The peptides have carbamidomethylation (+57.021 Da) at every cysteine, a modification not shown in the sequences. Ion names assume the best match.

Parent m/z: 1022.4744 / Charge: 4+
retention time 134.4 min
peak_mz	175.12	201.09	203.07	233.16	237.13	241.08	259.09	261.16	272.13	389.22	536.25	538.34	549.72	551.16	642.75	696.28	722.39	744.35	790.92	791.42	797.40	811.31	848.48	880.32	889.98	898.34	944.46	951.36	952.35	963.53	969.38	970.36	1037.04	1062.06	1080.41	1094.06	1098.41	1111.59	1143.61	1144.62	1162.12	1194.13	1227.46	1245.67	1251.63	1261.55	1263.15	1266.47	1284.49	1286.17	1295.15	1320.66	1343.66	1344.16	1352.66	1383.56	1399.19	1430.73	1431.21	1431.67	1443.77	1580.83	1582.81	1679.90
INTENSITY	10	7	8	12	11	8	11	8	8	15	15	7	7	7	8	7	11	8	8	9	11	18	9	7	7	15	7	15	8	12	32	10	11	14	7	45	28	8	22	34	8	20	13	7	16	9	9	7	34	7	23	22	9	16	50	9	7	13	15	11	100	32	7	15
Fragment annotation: {"y1 +R": 175.12, "y4 +HLL": 538.34, "y6 +YF": 848.48, "y9 +PAQ": 1144.62, "y10 +T": 1245.67, "y12 +PT": 1443.77, "y12++": 722.39, "y13 +H": 1580.83, "y13++": 790.92, "y14 +V": 1679.90, "y15++ +V": 889.98, "y16++ +F": 963.53, "y17++ +M(ox)": 1037.04, "y18++ +N": 1094.06, "y19++ +V": 1143.61, "y20++ +T": 1194.13, "y21++ +D": 1251.63, "y22++ +S": 1295.15, "y23++ +D": 1352.66, "y25++ +GV": 1430.73, "b2 +FL": 261.16, "b3 +Q": 389.22, "b4 +M(ox)": 536.25, "b5 +C": 696.28, "b6 +D": 811.31, "b7 +S": 898.34, "b8 +A": 969.38, "b9 +E": 1098.41, "b10 +E": 1227.46, "b11 +G": 1284.49, "b12 +V": 1383.56, "y18-CH4SO++": 1062.06, "y19-CH4SO++": 1111.59, "y20-CH4SO++": 1162.12, "y22-CH4SO++": 1263.15, "y22-H2O++": 1286.17, "y23-CH4SO++": 1320.66, "y23-H2O++": 1343.66, "y23-NH3++": 1344.16, "b7-H2O": 880.32, "b8-H2O": 951.36, "b8-NH3": 952.35, "b9-H2O": 1080.41, "b11-H2O": 1266.47, "a2": 233.16, "AE internal": 201.09, "DS internal": 203.07, "VH internal": 237.13, "EE-H2O internal": 241.08, "EE internal": 259.09, "GVD internal": 272.13, "QM(ox)CD internal": 551.16, "y13++ iso1": 791.42}
Rank 1: FLQM(ox)CDSAEEGVDSDTVNM(ox)FVVHPTTPAQYFHLLR, confident, 99%
Molecular formula: C179H268N46O58S3; Precursor error: +2.1 ppm; Explained intensity: 90%; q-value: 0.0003; Protein match: 2-oxoadipate dehydrogenase complex component E1 (Dhtkd1, Q4KLP0); Protein's organism: Rattus norvegicus; Measured neutral mass: 4085.868 Da; Residues the ladder does not order: F1-L2, P24-T25, P27-Q29, Y30-F31, H32-L34

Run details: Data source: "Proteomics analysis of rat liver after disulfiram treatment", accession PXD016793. Species of origin: Rattus norvegicus. The sample: strain: Sprague-Dawley; material: liver; treatment: none (standard diet alone); dose: 0 mg/kg body weight; medium: standard diet; time: 12 weeks. Peptides were produced with trypsin as the protease. For these measurements the instrument was Q Exactive and fragmentation was done by HCD.